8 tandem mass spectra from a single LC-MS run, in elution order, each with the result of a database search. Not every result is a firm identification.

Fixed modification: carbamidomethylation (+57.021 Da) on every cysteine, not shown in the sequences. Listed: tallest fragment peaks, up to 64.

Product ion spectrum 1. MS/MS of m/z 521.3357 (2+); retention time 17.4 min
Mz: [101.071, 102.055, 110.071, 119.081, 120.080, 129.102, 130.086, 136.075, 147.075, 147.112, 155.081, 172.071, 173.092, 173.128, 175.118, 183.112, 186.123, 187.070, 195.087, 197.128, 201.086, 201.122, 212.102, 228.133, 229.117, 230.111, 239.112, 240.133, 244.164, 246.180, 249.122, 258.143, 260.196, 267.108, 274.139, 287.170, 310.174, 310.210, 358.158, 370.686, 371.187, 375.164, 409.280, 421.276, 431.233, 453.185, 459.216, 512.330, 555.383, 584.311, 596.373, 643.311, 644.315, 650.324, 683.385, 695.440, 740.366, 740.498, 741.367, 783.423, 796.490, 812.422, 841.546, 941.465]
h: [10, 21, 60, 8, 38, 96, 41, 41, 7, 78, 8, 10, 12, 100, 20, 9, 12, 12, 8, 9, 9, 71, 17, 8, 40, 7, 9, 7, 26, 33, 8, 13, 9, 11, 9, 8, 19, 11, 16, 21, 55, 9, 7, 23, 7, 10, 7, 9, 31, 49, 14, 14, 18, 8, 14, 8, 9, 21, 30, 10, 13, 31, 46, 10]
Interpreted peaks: 147.112 is y1 +K | 246.180 is y2 +V | 555.383 is y5 +PVI | 740.498 is y7 +GK | 841.546 is y8 +T | 421.276 is y8++ | 201.122 is b2 +SL | 796.490 is b8 | 129.102 is y1-H2O | 130.086 is y1-NH3 | 183.112 is b2-H2O | 173.128 is a2 | 512.330 is precursor-H2O++ | 287.170 is TGK internal | 310.210 is PVI internal | 409.280 is PVIV internal
Peptide: SLTGKPVIVK
Est. probability: 99%
Other candidates: -

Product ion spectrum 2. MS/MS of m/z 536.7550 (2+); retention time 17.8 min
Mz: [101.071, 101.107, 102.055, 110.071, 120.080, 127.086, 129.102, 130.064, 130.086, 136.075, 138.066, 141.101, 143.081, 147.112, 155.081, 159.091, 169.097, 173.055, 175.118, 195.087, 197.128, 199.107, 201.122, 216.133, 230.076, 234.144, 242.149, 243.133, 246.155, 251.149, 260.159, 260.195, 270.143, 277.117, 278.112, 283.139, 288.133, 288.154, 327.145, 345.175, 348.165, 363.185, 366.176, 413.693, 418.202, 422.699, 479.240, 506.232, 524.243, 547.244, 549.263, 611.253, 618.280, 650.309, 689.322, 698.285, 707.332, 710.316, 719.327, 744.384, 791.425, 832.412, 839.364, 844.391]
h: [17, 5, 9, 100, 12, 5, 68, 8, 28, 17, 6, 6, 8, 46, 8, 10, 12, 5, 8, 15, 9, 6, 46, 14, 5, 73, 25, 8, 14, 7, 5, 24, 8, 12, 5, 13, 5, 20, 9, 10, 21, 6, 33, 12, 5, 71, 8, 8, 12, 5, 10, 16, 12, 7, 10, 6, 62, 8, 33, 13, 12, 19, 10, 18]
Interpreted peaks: 147.112 is y1 +K | 234.144 is y2 +S | 363.185 is y3 +E | 549.263 is y4 +W | 650.309 is y5 +T | 707.332 is y6 +G | 844.391 is y7 +H | 422.699 is y7++ | 479.240 is y8++ +L | 366.176 is b3 +DLH | 524.243 is b5 +GT | 710.316 is b6 +W | 839.364 is b7 +E | 129.102 is y1-H2O | 130.086 is y1-NH3 | 216.133 is y2-H2O | 345.175 is y3-H2O | 689.322 is y6-H2O | 413.693 is y7-H2O++ | 348.165 is b3-H2O | 506.232 is b5-H2O | 201.122 is a2 | 195.087 is HG internal | 251.149 is LH internal | 288.133 is TW internal | 101.107 is K immonium | 102.055 is E immonium | 110.071 is H immonium | 159.091 is W immonium
Peptide: DLHGTWESK
Est. probability: 99%
Other candidates: -

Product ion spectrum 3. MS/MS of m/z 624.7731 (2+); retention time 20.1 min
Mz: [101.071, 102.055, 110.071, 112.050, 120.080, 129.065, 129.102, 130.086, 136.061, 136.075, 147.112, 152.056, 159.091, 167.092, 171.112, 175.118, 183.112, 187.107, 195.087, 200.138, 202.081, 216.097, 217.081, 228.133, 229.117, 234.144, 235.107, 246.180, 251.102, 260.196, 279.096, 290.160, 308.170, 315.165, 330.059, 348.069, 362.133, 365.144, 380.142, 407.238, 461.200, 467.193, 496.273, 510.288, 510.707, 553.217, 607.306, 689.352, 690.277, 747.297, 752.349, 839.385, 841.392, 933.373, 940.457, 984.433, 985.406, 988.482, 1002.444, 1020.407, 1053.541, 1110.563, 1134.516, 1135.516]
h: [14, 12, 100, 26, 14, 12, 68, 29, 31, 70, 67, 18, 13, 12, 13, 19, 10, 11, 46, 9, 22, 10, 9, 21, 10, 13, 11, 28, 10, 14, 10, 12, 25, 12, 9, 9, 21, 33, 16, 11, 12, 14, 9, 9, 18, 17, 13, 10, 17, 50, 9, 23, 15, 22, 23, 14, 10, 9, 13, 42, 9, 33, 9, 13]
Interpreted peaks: 175.118 is y1 +R | 553.217 is y4 +SMC | 690.277 is y5 +H | 747.297 is y6 +G | 933.373 is y7 +W | 467.193 is y7++ | 1020.407 is y8 +S | 510.707 is y8++ | 129.065 is b2 +GA | 228.133 is b3 +V | 315.165 is b4 +S | 365.144 is y6-H2O++ | 101.071 is a2 | 200.138 is a3 | 110.071 is H immonium | 159.091 is W immonium
Peptide: GAVSWGHSMCR selected as M+1
Est. probability: 99%
Other candidates: -

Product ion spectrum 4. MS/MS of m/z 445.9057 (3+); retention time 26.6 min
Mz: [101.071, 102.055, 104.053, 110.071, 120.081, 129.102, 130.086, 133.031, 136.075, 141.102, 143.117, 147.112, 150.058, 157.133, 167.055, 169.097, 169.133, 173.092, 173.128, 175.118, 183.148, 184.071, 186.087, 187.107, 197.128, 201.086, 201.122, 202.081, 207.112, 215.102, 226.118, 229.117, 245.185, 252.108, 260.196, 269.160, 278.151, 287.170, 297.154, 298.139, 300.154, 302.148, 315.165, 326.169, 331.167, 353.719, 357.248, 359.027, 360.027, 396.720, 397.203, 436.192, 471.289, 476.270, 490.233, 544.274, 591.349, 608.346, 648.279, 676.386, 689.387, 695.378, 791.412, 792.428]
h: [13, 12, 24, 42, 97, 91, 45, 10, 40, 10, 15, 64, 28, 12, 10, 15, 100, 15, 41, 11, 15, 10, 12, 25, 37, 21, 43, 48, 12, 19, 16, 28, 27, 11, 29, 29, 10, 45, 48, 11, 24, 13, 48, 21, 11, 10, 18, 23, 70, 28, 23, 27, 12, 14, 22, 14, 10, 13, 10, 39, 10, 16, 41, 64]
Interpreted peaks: 147.112 is y1 +K | 260.196 is y2 +I | 357.248 is y3 +P | 471.289 is y4 +N | 608.346 is y5 +H | 695.378 is y6 +S | 792.428 is y7 +P | 396.720 is y7++ | 197.128 is b2 +PV | 326.169 is b3 +E | 397.203 is b4 +A | 544.274 is b5 +F | 490.233 is b9++ | 129.102 is y1-H2O | 130.086 is y1-NH3 | 169.133 is a2 | 300.154 is VEA internal | 436.192 is PSHN internal | 102.055 is E immonium | 110.071 is H immonium | 120.081 is F immonium
Peptide: PVEAFPSHNPIK
Est. probability: 99%
Other candidates: -

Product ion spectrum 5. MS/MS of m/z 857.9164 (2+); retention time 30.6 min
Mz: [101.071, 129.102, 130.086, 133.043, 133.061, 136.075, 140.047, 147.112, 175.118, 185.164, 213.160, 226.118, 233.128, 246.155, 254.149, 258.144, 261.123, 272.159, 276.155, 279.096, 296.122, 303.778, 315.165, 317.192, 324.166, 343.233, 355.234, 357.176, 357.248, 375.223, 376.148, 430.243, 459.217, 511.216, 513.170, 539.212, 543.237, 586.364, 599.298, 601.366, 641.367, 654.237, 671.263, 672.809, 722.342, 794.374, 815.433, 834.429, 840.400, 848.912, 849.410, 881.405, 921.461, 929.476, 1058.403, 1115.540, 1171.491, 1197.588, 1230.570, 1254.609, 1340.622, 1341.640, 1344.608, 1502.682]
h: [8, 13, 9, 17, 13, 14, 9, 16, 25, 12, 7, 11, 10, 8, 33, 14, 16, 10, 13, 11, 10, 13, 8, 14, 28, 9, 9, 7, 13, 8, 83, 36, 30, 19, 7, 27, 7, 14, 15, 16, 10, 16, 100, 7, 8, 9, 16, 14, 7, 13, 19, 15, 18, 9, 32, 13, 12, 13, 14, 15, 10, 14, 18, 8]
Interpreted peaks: 147.112 is y1 +K | 276.155 is y2 +E | 375.223 is y3 +V | 834.429 is y7 | 921.461 is y8 +S | 1115.540 is y10 +GH | 1230.570 is y11 +N[Deamidated] | 1344.608 is y12 +N | 672.809 is y12++ | 722.342 is y13++ +V | 272.159 is b3 +GTL | 794.374 is b8 | 881.405 is b9 +S | 1340.622 is b13 | 129.102 is y1-H2O | 130.086 is y1-NH3 | 258.144 is y2-H2O | 254.149 is b3-H2O | 848.912 is precursor-H2O++ | 849.410 is precursor-NH3++
Peptide: GTLVNN[Deamidated]GHSPTFNVEK
Est. probability: 99%
Other candidates: -

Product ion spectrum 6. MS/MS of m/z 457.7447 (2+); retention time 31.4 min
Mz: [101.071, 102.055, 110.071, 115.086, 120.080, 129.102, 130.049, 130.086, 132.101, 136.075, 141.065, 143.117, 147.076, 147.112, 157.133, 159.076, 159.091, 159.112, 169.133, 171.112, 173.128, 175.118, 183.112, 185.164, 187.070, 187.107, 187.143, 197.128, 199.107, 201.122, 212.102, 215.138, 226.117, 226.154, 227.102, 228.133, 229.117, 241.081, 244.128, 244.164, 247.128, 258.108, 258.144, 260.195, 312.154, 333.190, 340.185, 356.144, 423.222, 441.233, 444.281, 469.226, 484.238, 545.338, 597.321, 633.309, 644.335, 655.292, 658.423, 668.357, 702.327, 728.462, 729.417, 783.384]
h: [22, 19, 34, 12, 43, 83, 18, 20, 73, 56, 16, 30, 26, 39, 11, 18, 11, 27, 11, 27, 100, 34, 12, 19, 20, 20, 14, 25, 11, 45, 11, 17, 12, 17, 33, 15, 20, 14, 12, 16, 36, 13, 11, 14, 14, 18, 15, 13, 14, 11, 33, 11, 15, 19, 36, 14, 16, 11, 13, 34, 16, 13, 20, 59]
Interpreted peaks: 147.112 is y1 +K | 260.195 is y2 +L | 340.185 is b3 +EIP | 469.226 is b4 +E | 655.292 is b6 +AD | 129.102 is y1-H2O | 130.086 is y1-NH3 | 102.055 is a1 | 215.138 is a2 | 441.233 is a4
Peptide: EIPEADLK
Est. probability: 50%
Other candidates: -

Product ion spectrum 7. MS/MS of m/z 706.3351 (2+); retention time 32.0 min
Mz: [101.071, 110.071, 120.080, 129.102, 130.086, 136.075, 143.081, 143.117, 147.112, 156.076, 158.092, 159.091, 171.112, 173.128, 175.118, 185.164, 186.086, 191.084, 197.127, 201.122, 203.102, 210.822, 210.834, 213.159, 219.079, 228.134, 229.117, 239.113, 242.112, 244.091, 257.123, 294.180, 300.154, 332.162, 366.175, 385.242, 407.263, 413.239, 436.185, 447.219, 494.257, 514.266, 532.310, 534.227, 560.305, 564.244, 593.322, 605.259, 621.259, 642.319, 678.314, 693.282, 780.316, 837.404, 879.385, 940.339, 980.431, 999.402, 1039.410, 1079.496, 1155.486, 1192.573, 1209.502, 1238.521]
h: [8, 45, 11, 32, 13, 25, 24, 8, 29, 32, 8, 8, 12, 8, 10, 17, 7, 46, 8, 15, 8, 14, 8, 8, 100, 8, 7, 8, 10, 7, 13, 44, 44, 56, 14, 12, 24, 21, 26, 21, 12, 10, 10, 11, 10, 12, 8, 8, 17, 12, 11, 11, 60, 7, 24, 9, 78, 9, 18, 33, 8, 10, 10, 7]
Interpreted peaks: 147.112 is y1 +K | 436.185 is y3 +CE | 564.244 is y4 +Q | 693.282 is y5 +E | 780.316 is y6 +S | 879.385 is y7 +V | 980.431 is y8 +T | 1079.496 is y9 +V | 1192.573 is y10 +L | 219.079 is b2 +SM | 332.162 is b3 +L | 129.102 is y1-H2O | 130.086 is y1-NH3 | 514.266 is b5-H2O | 191.084 is a2 | 173.128 is VT-CO internal | 185.164 is LV-CO internal | 201.122 is VT internal | 213.159 is LV internal | 101.071 is Q immonium
Peptide: SMLVTVSEQCEK selected as M+1
Est. probability: 99%
Other candidates: -

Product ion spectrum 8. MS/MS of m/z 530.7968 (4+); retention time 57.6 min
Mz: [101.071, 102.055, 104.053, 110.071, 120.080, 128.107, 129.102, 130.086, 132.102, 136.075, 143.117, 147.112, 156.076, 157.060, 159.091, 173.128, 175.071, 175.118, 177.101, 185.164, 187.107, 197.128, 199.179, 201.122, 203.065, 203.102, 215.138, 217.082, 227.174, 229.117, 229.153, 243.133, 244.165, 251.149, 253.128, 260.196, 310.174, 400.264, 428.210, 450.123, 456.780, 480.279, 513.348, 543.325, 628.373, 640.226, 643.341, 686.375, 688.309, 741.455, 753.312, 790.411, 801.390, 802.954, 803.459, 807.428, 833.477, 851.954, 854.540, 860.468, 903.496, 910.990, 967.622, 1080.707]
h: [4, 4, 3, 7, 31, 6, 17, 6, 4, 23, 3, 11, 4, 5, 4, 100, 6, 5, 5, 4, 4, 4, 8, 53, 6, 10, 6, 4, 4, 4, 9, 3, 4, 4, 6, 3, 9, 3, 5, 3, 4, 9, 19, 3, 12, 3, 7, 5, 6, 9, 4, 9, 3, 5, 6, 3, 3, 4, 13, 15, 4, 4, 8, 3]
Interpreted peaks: 147.112 is y1 +K | 244.165 is y2 +P | 400.264 is y3 +R | 513.348 is y4 +L | 628.373 is y5 +D | 741.455 is y6 +L | 854.540 is y7 +L | 967.622 is y8 +I | 1080.707 is y9 +L | 802.954 is y14++ | 860.468 is y15++ +D | 910.990 is y16++ +T | 201.122 is b2 +SL | 129.102 is y1-H2O | 130.086 is y1-NH3 | 851.954 is b16-H2O++ | 173.128 is a2 | 199.179 is LI-CO internal | 217.082 is TD internal | 227.174 is LI internal | 229.117 is LD internal | 251.149 is HL internal | 110.071 is H immonium | 803.459 is y14++ M+1
Peptide: SLVTDGTDNHLILLDLRPK
Est. probability: 99%
Other candidates: -

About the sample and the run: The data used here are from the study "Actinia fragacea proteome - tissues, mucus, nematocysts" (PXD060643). Origin (species): Actinia fragacea. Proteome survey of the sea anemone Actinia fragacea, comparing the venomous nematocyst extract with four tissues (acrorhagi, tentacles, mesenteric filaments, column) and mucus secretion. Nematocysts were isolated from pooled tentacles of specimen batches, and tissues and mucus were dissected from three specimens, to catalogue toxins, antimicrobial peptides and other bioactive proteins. Recorded for this sample: extract: SDT buffer protein extract, trypsin digest. The sample was digested using trypsin. How were the spectra acquired? On Q Exactive HF, using HCD.